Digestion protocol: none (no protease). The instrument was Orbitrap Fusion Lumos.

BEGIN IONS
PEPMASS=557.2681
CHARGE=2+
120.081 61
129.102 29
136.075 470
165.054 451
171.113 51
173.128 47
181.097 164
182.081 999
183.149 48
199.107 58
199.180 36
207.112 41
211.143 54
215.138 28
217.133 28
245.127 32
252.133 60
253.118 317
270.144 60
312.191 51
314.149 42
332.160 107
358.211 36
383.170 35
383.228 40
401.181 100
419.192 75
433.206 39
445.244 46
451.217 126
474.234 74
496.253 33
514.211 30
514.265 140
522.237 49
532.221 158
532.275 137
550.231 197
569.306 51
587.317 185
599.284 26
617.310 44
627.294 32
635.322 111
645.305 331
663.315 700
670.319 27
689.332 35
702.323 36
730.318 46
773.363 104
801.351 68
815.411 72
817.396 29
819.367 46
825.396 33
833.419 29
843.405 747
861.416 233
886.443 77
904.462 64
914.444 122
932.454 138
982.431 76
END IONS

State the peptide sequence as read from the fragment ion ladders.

Precursor neutral mass is 1112.522 Da (m/z 557.2681, charge state 2+).

In the y series, reading runs from the C-terminus and begins at water plus a proton (19.018):
y1 182.081: +163.063 = Y
y2 253.118: +71.037 = A
y4 451.217: +198.099 = a gap that could be P + T
Mass difference, last y ion to MH+: 662.31 = a gap of unknown composition

Stepping through the b ions from the N-terminus, beginning from a proton (1.007):
b2 211.143: +210.136 = a gap that could be L/I + P
b3 358.211: +147.068 = F
b4 445.244: +87.033 = S
b5 532.275: +87.031 = S
b6 663.315: +131.040 = M
b8 861.416: +198.101 = a gap that could be P + T
b9 932.454: +71.038 = A
Whole peptide (MH+, less water) minus the last b ion: 163.06 = Y

Combined: {210.136}FSSM{198.101}AY. These steps give only the mass of each gap.

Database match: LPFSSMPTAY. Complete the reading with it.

LP accounts for the 210.136 gap (calc. 210.137).
PT accounts for the 198.101 gap (calc. 198.100).
Its calculated mass is 1112.521 Da, and the precursor gives 1112.522.

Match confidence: very high
Interpreted peaks:
- immonium F, 120.08
- immonium Y, 136.08
- internal PT-CO, 171.11
- internal PT-H2O, 181.10
- y1, 182.08
- a2, 183.15
- internal PT, 199.11
- b2, 211.14
- internal PF-CO, 217.13
- internal PF, 245.13
- internal PTA-H2O, 252.13
- y2, 253.12
- internal PTA, 270.14
- internal PFS-H2O, 314.15
- internal PFS, 332.16
- b3, 358.21
- internal MPTA, 401.18
- internal PFSS, 419.19
- y4-H2O, 433.21
- b4, 445.24
- y4, 451.22
- b5-H2O, 514.27
- b5, 532.28
- internal PFSSM, 550.23
- a6, 635.32
- b6-H2O, 645.31
- b6, 663.32
- a8, 833.42
- b8-H2O, 843.41
- b8, 861.42
- a9, 904.46
- b9-H2O, 914.44
- b9, 932.45
- y9-H2O, 982.43